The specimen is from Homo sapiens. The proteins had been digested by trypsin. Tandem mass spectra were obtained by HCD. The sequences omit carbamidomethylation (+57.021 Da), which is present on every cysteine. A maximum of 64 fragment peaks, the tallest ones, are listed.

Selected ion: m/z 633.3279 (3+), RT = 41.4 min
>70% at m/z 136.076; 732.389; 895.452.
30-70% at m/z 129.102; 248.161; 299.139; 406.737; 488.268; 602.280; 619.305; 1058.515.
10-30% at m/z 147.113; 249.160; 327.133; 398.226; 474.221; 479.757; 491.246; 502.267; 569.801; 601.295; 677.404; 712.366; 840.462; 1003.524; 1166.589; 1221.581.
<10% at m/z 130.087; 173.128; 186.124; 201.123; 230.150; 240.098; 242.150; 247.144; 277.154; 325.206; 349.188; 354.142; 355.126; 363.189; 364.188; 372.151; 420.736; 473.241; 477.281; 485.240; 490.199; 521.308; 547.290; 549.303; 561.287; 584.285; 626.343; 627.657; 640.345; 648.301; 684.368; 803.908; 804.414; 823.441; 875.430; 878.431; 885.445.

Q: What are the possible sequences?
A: KYGKSLYYYIQQDTK (confidence 99%)

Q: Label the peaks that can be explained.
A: 129.102: y1-H2O, 130.087: y1-NH3, 136.076: imm(Y), 147.113: y1, 173.128: internal SL-CO, 186.124: internal GK, 201.123: internal SL, 230.150: y2-H2O, 242.150: internal IQ, 248.161: y2, 249.160: internal LY-CO, 277.154: internal LY, 299.139: internal YY-CO, 327.133: internal YY, 349.188: b3, 363.189: y3, 364.188: internal SLY, 372.151: internal QQD, 420.736: b7++, 473.241: y4-H2O, 474.221: y4-NH3, 477.281: b4, 490.199: internal YYY, 491.246: y4, 502.267: b8++, 547.290: b5-NH3, 601.295: y5-H2O, 602.280: y5-NH3, 619.305: y5, 627.657: p-NH3+++, 640.345: b10++, 677.404: b6, 732.389: y6, 803.908: y13++, 804.414: y13++ 13C, 823.441: b7-NH3, 840.462: b7, 878.431: y7-NH3, 885.445: y14++, 895.452: y7, 1003.524: b8, 1058.515: y8, 1166.589: b9, 1221.581: y9

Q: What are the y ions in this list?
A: y1, y2, y3, y4, y5, y6, y7, y8, y9, y13 and y14.

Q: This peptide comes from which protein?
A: Annexin A2 (ANXA2, P07355), residues 310 to 324; number of other genes with the same peptide: 1.

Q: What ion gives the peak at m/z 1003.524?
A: The peak at m/z 1003.524 belongs to b8, i.e. the first 8 residues (KYGKSLYY), charge 1+.